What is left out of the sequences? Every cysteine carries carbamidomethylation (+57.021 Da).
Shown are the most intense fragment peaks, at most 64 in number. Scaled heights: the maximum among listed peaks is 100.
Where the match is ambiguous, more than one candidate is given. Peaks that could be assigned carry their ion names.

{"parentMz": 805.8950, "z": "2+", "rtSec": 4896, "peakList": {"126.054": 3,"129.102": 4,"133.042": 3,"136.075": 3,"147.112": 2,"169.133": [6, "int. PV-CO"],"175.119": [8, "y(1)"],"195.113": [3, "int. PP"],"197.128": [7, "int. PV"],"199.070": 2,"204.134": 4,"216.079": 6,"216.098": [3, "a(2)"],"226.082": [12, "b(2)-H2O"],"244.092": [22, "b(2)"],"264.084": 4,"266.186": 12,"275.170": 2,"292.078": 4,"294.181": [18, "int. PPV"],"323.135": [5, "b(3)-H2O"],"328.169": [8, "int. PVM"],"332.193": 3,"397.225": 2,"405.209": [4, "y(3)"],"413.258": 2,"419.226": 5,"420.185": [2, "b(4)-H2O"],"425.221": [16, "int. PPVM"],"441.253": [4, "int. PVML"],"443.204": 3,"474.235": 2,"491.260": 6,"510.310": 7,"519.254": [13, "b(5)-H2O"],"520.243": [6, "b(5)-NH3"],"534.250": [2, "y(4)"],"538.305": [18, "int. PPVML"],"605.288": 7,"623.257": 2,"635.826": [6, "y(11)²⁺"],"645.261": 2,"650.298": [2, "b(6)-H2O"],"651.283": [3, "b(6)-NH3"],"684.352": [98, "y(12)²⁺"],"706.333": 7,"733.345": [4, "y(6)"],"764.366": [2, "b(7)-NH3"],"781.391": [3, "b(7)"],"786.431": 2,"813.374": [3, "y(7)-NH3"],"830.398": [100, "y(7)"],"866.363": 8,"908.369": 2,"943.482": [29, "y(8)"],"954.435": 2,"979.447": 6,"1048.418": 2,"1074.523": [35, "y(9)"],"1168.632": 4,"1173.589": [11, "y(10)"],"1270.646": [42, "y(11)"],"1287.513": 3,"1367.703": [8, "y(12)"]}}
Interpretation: ENPPVMLPAQETER 0.98
Formula: C68H111N19O24S
Monoisotopic mass: 1609.7770 Da
Backbone bonds with an ion: 10 of 13
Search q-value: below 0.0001
From protein: Chaperone Ric-8A (Ric8a, Q3TIR3)
Location: 206-219
Species: Mus musculus
Measured neutral mass: 1609.775 Da

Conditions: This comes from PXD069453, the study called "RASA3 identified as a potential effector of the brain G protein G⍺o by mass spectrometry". The sample comes from Mus musculus. Experimental condition: material: whole brain lysate immunoprecipitate; treatment: anti-Gαo IP, GDP; dose: 100 µM nucleotide; extract: gel plug in-gel tryptic digest. enzyme=trypsin. Note that the instrument was Q Exactive Plus.